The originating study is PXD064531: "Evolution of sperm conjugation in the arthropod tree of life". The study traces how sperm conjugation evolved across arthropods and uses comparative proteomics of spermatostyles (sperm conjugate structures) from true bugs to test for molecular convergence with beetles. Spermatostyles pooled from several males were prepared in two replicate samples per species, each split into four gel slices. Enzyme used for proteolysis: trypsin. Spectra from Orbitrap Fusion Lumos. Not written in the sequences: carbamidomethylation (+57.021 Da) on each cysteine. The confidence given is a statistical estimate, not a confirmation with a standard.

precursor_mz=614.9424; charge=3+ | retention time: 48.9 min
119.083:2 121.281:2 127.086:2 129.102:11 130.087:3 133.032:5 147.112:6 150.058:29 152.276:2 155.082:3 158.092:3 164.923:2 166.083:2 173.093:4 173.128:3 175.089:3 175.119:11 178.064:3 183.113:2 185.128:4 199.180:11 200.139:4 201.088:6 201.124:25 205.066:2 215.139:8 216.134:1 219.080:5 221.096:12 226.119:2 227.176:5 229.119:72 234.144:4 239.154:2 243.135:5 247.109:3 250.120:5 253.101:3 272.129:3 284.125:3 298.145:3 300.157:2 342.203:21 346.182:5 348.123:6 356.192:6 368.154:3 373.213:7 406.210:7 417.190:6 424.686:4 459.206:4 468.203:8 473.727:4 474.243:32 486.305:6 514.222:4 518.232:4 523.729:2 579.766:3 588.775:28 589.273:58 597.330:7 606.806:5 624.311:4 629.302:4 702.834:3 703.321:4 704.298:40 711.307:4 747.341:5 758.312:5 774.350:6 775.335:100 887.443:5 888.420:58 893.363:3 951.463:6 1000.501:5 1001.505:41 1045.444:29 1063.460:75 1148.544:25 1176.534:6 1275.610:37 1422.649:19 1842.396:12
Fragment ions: 150.06 is y1 +M, 221.10 is y2 +A, 368.15 is b3 +TEH, 711.31 is b6 +TQN, 424.69 is b7 2+ +H, 468.20 is b8 2+ +S, 1063.46 is b9 +Q, 1176.53 is b10 +I, 588.78 is b10 2+, 1275.61 is b11 +V, 1422.65 is b12 +M(+15.99), 747.34 is b13 2+ +A, 1045.44 is b9-H2O, 579.77 is b10-H2O 2+, 629.30 is b11-H2O 2+, 703.32 is b12-NH3 2+, 1148.54 is a10, 348.12 is M(+15.99)AE internal
ID: TEHTQNHSQIVM(+15.99)AEAM - almost certain
Mods: oxidation on M12; Explained intensity: 30%; From protein: Cytosol aminopeptidase (g.23098, A0A1B6G7K8); Residues: 346-361; Cleavage: one end was not made by the enzyme; Order taken from the database: T1-H3, T4-N6